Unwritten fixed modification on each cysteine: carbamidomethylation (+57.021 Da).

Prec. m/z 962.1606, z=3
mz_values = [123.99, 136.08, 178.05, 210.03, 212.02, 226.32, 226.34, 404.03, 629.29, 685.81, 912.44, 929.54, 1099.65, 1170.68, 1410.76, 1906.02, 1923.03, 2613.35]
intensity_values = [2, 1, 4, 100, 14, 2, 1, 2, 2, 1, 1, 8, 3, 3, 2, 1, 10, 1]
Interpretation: SSPPPSSYPSVENTGGAVAGLPLTDLSRK
Certainty: 60%
Other contenders: none of these (prob. 40%)
Labelled peaks:
929.54 y8
1170.68 y11
1099.65 y10
2613.35 y26
136.08 imm. Y

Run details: Species sampled: Rattus norvegicus. Enzyme used for proteolysis: trypsin. Source instrument: Orbitrap Exploris 480.